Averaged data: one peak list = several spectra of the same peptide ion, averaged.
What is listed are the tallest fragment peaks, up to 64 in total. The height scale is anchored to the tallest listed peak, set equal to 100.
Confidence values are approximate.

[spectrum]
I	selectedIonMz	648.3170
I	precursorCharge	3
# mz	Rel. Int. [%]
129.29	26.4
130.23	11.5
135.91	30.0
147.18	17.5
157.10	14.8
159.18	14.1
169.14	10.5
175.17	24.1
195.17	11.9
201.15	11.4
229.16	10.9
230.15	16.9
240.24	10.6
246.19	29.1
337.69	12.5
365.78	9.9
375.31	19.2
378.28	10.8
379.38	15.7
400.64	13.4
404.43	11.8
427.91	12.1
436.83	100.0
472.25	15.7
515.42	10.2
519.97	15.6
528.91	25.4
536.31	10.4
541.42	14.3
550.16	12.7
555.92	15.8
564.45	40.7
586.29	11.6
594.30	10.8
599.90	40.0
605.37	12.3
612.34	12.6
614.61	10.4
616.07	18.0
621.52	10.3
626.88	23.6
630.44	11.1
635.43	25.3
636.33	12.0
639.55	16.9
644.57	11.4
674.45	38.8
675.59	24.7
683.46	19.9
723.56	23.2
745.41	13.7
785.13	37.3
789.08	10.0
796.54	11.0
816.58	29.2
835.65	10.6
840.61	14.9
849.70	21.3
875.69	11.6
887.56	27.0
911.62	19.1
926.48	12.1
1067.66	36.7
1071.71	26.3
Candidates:
1) RREWEDALAAAPSDEAR: firm
Modified residues: none
Molecular formula: C81H127N27O29
Intensity explained: 49%
Residues the ladder does not order: R1-E5, A7-L8, P12-D14
Ion assignments: 175.17 y1 +R, 246.19 y2 +A, 375.31 y3 +E, 674.45 y6 +PSD, 745.41 y7 +A, 816.58 y8 +A, 887.56 y9 +A, 1071.71 y11 +AL, 536.31 y11(2+), 379.38 b5(2+), 436.83 b6(2+) +D, 528.91 b8(2+) +AL, 564.45 b9(2+) +A, 599.90 b10(2+) +A, 635.43 b11(2+) +A, 785.13 b14(2+) +PSD, 849.70 b15(2+) +E, 926.48 b7-17, 129.29 a1, 472.25 y4-18 or b7(2+), 159.18 imm. W

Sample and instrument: The sample originates from Zea mays. Fragmentation type: HCD. Fragment masses are of low resolution, good to about 0.5 m/z.